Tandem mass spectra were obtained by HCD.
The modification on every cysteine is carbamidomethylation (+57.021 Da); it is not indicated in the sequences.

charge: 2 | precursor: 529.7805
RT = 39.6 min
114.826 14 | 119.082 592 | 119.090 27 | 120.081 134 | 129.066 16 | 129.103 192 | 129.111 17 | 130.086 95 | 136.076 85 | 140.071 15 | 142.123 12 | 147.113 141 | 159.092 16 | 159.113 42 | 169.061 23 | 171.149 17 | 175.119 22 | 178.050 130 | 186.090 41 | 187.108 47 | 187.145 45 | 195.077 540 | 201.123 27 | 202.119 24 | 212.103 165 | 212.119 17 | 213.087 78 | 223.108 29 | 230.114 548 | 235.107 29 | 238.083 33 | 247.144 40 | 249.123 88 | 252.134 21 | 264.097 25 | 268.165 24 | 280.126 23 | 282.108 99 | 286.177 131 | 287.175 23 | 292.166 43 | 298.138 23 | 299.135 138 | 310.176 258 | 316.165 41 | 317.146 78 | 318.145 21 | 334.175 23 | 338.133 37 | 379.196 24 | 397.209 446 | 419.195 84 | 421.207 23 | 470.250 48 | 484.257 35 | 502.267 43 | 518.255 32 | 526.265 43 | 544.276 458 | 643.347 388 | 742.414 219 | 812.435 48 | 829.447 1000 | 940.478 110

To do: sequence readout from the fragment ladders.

Converting the precursor at m/z 529.7805 (2+) to neutral mass gives 1057.546 Da.

Stepping through the y ions from the C-terminus, beginning from water plus a proton (19.018):
y1 147.113: +128.095 = K
y2 310.176: +163.063 = Y
y3 397.209: +87.033 = S
y4 544.276: +147.067 = F
y5 643.347: +99.071 = V
y6 742.414: +99.067 = V
y7 829.447: +87.033 = S
From the final y ion to the whole peptide (MH+): 229.11 = a gap consistent with Q + T

The b ions, taken from the N-terminus, build up from a proton (1.007):
b2 230.114: +229.107 = a gap consistent with Q + T
b3 317.146: +87.032 = S

From these steps alone: {229.107}SVVFSYK.

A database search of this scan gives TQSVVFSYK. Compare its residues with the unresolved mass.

229.107 Da is TQ, whose residues add up to 229.106.
Total: 1057.544 Da calculated, 1057.546 Da from the precursor.

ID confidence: 99%
Identified fragments: 147.113 -> y(1), 310.176 -> y(2), 397.209 -> y(3), 544.276 -> y(4), 643.347 -> y(5), 742.414 -> y(6), 829.447 -> y(7), 230.114 -> b(2), 317.146 -> b(3), 129.103 -> y(1)-H2O, 130.086 -> y(1)-NH3, 292.166 -> y(2)-H2O, 379.196 -> y(3)-H2O, 526.265 -> y(4)-H2O, 940.478 -> y(8)-NH3, 470.250 -> y(8)-H2O 2+, 212.103 -> b(2)-H2O, 213.087 -> b(2)-NH3, 299.135 -> b(3)-H2O, 202.119 -> a(2), 159.113 -> int. SV-CO, 187.108 -> int. SV, 235.107 -> int. FS, 247.144 -> int. VF, 268.165 -> int. SVV-H2O, 286.177 -> int. SVV, 316.165 -> int. VFS-H2O, 334.175 -> int. VFS, 120.081 -> Imm-F, 136.076 -> Imm-Y